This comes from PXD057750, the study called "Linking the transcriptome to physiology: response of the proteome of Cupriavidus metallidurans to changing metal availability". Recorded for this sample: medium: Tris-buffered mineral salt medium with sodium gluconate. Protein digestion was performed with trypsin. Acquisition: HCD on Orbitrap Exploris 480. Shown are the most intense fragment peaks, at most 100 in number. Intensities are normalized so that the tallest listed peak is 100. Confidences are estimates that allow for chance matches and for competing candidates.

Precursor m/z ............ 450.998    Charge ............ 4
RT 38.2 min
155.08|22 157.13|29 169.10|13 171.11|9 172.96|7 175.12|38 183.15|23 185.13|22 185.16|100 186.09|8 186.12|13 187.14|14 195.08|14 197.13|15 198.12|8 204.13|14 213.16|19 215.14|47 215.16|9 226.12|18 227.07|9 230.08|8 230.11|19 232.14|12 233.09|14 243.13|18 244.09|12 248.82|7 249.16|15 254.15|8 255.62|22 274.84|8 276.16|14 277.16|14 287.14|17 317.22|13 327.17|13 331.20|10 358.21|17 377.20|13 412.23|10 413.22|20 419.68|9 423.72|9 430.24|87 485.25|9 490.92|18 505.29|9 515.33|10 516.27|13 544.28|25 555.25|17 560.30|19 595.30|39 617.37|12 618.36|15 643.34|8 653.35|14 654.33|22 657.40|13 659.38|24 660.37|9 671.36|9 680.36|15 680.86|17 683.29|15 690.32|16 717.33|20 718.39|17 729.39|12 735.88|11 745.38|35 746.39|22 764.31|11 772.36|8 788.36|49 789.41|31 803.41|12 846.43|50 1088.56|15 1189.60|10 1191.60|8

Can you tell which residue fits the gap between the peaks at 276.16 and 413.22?
A residue mass of 137.06, that of histidine (H), matches the observed gap of 137.06.

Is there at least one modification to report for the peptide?
Yes. The peptide carries the following: carbamidomethylation on K9.

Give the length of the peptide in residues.
It has 16 residues.

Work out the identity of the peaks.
{"y1": 175.12, "y2": 276.16, "y3": 413.22, "y4": 560.30, "y6": 745.38, "y7": 846.43, "y7^2": 423.72, "y8^2": 516.27, "y9": 1088.56, "y10": 1189.60, "y10^2": 595.30, "y12^2": 680.36, "b2": 213.16, "y11-NH3^2": 643.34, "y12-H2O^2": 671.36, "y13-NH3^2": 735.88, "a2": 185.16, "internal-TQG": 287.14, "y12^2+i": 680.86}

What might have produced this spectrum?
VITQGITGK(+57.02)TGQFHTR
Probability correct: 0.90

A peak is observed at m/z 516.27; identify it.
Ion y8^2 is the peak at m/z 516.27: the last 8 residues (KTGQFHTR), charge 2+.

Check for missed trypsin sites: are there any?
Zero.

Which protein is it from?
Succinate--CoA ligase [ADP-forming] subunit alpha (sucD, Q1LR70), residues 11 to 26.